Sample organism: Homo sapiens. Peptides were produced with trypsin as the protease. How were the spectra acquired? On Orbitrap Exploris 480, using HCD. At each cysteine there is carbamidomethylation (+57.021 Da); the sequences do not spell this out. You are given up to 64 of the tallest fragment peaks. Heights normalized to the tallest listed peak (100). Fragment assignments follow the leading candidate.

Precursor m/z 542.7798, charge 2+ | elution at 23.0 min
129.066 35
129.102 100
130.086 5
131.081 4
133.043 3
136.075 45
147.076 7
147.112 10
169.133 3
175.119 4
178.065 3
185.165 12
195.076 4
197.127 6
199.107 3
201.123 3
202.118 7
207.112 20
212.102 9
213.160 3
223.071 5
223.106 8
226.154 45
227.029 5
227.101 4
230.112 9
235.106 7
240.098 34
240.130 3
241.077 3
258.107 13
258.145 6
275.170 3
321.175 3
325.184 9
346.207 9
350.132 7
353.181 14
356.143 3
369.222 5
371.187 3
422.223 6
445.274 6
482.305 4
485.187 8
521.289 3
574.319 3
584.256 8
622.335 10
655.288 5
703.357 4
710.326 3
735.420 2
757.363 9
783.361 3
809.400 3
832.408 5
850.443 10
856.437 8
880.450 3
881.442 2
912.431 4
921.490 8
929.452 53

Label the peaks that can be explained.
y1 = 147.112; y3 = 321.175; y4 = 422.223; y5 = 521.289; y6 = 622.335; y7 = 735.420; y8 = 850.443; y9 = 921.490; b2 = 235.106; b3 = 350.132; y1-H2O = 129.102; y1-NH3 = 130.086; a2 = 207.112; immonium Y = 136.075

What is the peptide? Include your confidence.
1. YADITVTSSK | 0.99

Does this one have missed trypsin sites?
Zero.

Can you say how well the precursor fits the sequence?
The error is +0.2 ppm relative to the theoretical m/z of 542.7797.

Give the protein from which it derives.
Microtubule-actin cross-linking factor 1, isoforms 6/7 (MACF1, O94854), residues 1670 to 1679.